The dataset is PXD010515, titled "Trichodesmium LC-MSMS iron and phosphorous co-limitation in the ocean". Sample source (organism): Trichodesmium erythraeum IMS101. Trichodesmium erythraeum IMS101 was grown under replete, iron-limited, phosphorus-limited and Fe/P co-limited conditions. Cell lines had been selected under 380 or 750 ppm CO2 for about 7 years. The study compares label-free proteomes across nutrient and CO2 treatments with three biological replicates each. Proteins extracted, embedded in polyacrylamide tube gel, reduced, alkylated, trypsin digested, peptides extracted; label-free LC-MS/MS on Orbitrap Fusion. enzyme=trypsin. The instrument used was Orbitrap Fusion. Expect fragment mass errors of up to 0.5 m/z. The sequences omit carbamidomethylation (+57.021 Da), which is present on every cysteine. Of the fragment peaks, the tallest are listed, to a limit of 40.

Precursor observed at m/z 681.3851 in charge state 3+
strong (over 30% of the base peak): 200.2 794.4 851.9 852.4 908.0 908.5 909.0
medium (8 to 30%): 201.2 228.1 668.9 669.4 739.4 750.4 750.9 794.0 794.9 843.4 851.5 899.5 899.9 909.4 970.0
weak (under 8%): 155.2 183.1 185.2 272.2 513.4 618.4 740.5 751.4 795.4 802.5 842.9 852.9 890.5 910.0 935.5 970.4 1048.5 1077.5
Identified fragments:
| m/z | ion |
|---|---|
| 200.2 | a2 |
| 228.1 | b2 |
| 272.2 | y2 |
| 513.4 | y4 |
| 618.4 | y11^2 |
| 669.4 | y12^2 |
| 739.4 | y6 |
| 750.4 | y13^2 |
| 794.4 | y14^2 |
| 851.9 | y15^2 |
| 899.5 | y16-NH3^2 or y16-H2O^2 |
| 908.5 | y16^2 |
| 935.5 | y8-NH3 |
| 1048.5 | y9-NH3 |
Matches:
1) NILDSYTAVIGRPELKPR | 99%
Elemental formula: C91H152N26O27
Theoretical neutral mass: 2041.1320 Da
Matched intensity: 48%
Taxon: Trichodesmium erythraeum
Neutral mass: 2041.133 Da